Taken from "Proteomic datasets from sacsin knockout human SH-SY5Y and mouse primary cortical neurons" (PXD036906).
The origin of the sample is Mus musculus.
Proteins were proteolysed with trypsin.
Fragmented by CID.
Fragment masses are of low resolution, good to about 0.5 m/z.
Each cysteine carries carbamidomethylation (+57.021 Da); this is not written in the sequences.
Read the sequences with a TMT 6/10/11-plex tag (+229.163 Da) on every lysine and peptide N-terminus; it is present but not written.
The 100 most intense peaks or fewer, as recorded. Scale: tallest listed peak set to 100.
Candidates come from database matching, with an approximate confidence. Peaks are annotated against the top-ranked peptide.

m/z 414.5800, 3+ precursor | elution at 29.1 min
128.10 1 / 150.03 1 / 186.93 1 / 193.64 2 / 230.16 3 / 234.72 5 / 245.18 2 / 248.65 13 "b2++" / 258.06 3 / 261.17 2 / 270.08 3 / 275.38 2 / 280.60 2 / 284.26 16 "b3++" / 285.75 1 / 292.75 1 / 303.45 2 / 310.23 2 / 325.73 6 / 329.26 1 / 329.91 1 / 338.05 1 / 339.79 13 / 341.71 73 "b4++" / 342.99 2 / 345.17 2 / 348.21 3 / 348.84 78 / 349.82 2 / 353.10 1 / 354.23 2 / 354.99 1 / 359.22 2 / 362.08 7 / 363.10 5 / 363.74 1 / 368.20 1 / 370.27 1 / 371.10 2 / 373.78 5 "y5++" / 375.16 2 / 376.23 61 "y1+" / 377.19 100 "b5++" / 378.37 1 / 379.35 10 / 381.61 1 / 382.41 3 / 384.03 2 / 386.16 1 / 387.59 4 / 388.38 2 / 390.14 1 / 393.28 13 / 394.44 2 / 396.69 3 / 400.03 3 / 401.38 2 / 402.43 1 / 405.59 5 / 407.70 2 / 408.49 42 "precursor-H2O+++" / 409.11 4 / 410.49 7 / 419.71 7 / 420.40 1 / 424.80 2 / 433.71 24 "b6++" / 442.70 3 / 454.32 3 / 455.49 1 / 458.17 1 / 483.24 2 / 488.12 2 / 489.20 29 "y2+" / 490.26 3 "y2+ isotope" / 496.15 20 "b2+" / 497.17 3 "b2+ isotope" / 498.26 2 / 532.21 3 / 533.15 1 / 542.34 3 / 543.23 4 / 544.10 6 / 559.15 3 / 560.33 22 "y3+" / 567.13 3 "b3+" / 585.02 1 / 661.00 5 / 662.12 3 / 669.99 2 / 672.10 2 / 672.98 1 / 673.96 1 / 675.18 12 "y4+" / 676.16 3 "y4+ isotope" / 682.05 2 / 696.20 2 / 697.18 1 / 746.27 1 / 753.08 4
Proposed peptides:
1) EHAN[+0.9840]ALK: 99%
Elemental formula: C49[13C]8H94N12[15N]2O16
Error: +0.0 ppm
Share of listed intensity explained: 58%
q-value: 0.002
Protein match: Farnesyl pyrophosphate synthase (Fdps, Q920E5)
Location: 224-230
Organism: Mus musculus
Measured neutral mass: 1240.718 Da
Order not fixed by the main ion series: E1-H2